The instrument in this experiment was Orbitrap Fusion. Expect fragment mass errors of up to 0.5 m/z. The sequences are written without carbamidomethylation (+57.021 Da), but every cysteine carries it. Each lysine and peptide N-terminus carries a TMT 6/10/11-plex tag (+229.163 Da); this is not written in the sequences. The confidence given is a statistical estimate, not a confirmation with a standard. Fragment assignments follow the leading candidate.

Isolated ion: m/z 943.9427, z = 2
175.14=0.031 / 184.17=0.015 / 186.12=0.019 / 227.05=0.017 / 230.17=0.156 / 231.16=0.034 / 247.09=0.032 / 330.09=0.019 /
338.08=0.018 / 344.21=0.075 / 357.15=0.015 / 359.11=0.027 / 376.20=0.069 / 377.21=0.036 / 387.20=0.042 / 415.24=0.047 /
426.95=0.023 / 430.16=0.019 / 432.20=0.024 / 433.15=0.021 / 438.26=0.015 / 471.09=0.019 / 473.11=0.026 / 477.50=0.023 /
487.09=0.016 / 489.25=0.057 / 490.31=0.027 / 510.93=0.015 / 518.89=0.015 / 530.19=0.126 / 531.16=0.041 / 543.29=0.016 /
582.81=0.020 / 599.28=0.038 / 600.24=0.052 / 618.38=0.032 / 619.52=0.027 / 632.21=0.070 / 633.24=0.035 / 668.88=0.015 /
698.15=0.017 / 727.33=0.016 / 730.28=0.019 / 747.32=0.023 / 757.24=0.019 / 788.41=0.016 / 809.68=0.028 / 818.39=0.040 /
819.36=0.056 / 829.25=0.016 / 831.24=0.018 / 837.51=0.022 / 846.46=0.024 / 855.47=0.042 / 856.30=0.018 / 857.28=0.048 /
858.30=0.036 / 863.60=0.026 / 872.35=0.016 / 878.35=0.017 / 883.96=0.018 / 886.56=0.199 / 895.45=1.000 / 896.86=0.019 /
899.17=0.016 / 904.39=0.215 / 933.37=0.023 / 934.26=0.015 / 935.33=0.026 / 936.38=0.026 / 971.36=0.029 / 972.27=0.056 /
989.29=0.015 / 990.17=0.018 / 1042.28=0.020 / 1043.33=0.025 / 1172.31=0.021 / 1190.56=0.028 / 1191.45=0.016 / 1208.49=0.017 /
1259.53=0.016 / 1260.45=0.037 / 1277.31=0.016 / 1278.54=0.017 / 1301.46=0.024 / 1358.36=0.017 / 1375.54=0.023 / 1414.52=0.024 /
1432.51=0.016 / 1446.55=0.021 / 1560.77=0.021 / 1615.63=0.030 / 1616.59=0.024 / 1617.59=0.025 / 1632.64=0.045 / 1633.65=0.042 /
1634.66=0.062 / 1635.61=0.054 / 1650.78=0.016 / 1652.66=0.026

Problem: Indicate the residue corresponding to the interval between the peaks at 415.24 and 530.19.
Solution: The interval measures 114.95 and matches aspartate (D), residue mass 115.03.

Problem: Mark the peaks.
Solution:
344.21	b1
359.11	y1-NH3
376.20	y1
387.20	a2
415.24	b2
489.25	y2
530.19	b3
531.16	b3 isotope
599.28	b4-H3PO4
600.24	y3-H2O
618.38	y3
727.33	b5-H3PO4
747.32	y4
818.39	y5
856.30	b6-H3PO4
895.45	precursor-H3PO4++
933.37	y6
934.26	y6 isotope
936.38	b6-H2O
971.36	b7-H3PO4
1042.28	b8-H3PO4
1190.56	y8
1191.45	y8 isotope
1259.53	y9-H3PO4

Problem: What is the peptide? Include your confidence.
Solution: NADS(+79.97)QEDAEELK
Confidence: 0.99
Could also be: -

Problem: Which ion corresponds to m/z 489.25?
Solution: The peak at m/z 489.25 is the ion y2, which here means the last 2 residues (LK), charge 1+.

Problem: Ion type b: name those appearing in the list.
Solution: b1, b2 and b3.

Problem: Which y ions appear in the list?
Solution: y1, y2, y3, y4, y5, y6 and y8.